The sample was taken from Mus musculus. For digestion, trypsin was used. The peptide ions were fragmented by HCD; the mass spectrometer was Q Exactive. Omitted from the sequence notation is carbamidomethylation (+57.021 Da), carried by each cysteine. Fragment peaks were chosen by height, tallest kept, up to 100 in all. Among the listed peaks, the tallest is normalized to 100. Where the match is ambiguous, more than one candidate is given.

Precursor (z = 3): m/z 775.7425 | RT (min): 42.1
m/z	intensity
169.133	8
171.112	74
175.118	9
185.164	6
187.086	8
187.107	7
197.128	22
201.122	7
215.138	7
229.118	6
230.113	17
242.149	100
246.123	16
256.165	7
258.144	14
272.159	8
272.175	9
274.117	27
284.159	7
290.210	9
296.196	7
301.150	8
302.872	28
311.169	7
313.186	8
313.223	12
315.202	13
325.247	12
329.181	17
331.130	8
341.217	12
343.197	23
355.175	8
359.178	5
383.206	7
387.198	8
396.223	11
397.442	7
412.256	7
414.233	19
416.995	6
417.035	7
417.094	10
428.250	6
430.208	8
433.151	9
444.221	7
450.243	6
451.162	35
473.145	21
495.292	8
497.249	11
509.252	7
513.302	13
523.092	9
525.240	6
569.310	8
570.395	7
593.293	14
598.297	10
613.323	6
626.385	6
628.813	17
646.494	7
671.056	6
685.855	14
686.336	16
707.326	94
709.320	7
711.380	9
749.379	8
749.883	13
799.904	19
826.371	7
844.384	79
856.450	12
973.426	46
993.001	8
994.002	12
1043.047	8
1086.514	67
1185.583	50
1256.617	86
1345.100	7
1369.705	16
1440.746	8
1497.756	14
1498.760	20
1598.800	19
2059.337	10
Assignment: GLAVSWLTGAIAVLEHPCAFGR (confidence 0.99)
PTMs: only the fixed ones; Monoisotopic mass: 2324.2100 Da; Matched intensity: 66%; Bond coverage: 17 of 21; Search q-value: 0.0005; Protein match: E3 ubiquitin-protein ligase NHLRC1 (Nhlrc1, Q8BR37); Protein positions: 268-289; Taxon: Mus musculus; Observed mass: 2324.206 Da; Stretches of unproven order: G1-L2, P17-C18, A19-G21
Peak assignments: b2 171.112 | y1 175.118 | int(VS) 187.107 | int(LT-H2O) 197.128 | int(LT) 215.138 | int(TGA) 230.113 | b3 242.149 | int(SW-CO) 246.123 | int(AIA) 256.165 | int(AVS) 258.144 | int(LTG) 272.159 | int(SW) 274.117 | int(GAIA) 313.186 | a4 313.223 | b4 341.217 | int(LTGA) 343.197 | int(SWL) 387.198 | b5 428.250 | int(AVSW) 444.221 | y4 450.243 | y10^2 593.293 | y11^2 628.813 | y6 707.326 | y14^2 749.379 | y14^2 M+1 749.883 | y15^2 799.904 | y7 844.384 | y16^2 856.450 | y8 973.426 | y18^2 993.001 | y9 1086.514 | y10 1185.583 | y11 1256.617 | y12 1369.705 | y13 1440.746 | y14 1497.756 | y14 M+1 1498.760 | y15 1598.800